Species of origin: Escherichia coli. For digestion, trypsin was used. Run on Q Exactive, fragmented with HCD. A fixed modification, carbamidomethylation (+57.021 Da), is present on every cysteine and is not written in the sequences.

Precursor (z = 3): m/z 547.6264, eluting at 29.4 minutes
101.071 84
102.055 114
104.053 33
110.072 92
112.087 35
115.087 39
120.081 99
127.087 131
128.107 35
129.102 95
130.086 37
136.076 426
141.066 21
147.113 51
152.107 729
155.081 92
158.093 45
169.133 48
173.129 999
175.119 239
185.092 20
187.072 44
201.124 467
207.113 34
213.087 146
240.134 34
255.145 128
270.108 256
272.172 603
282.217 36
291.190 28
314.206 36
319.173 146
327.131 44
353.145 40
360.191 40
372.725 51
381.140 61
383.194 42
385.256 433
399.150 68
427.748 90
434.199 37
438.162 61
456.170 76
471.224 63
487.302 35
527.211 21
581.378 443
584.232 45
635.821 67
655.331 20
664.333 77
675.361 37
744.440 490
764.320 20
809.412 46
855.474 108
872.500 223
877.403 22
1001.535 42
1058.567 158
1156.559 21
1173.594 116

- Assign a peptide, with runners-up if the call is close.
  {"SLIGPDGEQYK[Crotonyl]LPR": "confident"}

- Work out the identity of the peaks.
  175.119 → y_1
272.172 → y_2
385.256 → y_3
581.378 → y_4
291.190 → y_4^2
744.440 → y_5
372.725 → y_5^2
872.500 → y_6
1001.535 → y_7
1058.567 → y_8
1173.594 → y_9
635.821 → y_10^2
664.333 → y_11^2
201.124 → b_2
314.206 → b_3
158.093 → y_1-NH3
255.145 → y_2-NH3
855.474 → y_6-NH3
1156.559 → y_9-NH3
655.331 → y_11-H2O^2
173.129 → a_2
127.087 → internal-GP-CO
155.081 → internal-GP
185.092 → internal-PD-CO
187.072 → internal-GE
213.087 → internal-PD
270.108 → internal-GPD
327.131 → internal-GPDG
360.191 → internal-YK[Crotonyl]
383.194 → internal-IGPD
399.150 → internal-PDGE
527.211 → internal-PDGEQ
101.071 → Q immonium
102.055 → E immonium
112.087 → R-NH3 immonium
136.076 → Y immonium

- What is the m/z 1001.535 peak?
  The m/z 1001.535 peak is y_7, meaning the last 7 residues (EQYKLPR), charge 1+.